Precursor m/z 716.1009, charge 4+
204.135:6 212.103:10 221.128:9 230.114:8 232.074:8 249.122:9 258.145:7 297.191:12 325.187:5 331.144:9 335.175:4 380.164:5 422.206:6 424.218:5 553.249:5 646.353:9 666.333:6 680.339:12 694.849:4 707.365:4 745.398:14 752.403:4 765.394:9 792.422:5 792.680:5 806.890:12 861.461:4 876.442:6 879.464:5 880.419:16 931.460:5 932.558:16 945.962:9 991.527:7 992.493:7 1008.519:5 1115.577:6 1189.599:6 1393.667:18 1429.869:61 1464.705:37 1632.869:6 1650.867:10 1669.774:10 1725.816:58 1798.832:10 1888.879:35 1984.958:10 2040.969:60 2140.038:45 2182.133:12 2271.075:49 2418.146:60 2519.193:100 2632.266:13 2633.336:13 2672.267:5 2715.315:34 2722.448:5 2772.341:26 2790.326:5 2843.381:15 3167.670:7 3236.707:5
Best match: AGTLTFMVGGKEEGFEQAKDVLMSMGK
Posterior probability: 99%
Other possibilities: none in contention
Elemental formula: C124H201N31O40S3
Theoretical neutral mass: 2860.3809 Da
Precursor error: -2.2 ppm
Cleavages seen: 19 of 26
Source protein: 3-hydroxyisobutyrate dehydrogenase (NEMVEDRAFT_v1g178116, A7RHX8)
Protein's organism: Nematostella vectensis
Measured neutral mass: 2860.374 Da
Identified fragments: y2 204.135, b3-H2O 212.103, int TF-CO 221.128, b3 230.114, int TF 249.122, int KE 258.145, b4-H2O 325.187, y3 335.175, int TFM 380.164, y4 422.206, y5 553.249, y6 666.333, y7 765.394, y8 880.419, y18^2 992.493, y9 1008.519, y11-H2O 1189.599, y15 1669.774, y16 1798.832, y19 2040.969, y20 2140.038, y21 2271.075, y22 2418.146, y23 2519.193, y24 2632.266, b26 2715.315, y26-H2O 2772.341, y26 2790.326

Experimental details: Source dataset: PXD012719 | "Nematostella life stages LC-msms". Sampled organism(s): Nematostella vectensis. The proteins were cleaved with trypsin. Note that the instrument was Q Exactive. The software merged each recognised isotope cluster into one peak at charge 1.